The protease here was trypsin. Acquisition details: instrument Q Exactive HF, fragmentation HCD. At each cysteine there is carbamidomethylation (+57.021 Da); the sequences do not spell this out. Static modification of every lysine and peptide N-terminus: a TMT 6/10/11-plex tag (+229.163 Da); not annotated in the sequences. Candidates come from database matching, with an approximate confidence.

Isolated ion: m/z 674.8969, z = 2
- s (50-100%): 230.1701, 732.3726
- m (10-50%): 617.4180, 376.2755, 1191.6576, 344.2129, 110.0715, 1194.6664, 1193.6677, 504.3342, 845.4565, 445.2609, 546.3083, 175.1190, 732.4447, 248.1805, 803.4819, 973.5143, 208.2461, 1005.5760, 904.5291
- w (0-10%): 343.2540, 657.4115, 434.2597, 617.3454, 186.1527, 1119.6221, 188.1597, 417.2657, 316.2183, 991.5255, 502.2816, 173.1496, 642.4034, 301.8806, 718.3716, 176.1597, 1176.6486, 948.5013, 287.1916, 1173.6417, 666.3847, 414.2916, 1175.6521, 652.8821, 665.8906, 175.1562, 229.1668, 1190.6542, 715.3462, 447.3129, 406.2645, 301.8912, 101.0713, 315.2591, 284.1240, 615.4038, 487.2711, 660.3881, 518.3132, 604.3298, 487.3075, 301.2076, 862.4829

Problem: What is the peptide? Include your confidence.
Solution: NTTADLQK
How sure: 99%

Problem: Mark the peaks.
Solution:
101.07: imm. Q
230.17: whole tag
316.22: a1
344.21: b1
376.28: y1
417.27: a2
445.26: b2
487.31: y2-17
504.33: y2
518.31: a3
546.31: b3
617.35: b4
617.42: y3
665.89: p-18^2
666.38: p-17^2
715.35: b5-17
732.37: b5
732.44: y4
803.48: y5
845.46: b6
904.53: y6
973.51: b7
1005.58: y7

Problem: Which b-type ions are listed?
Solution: b1, b2, b3, b4, b5, b6 and b7.

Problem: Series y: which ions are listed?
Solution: y1, y2, y3, y4, y5, y6 and y7.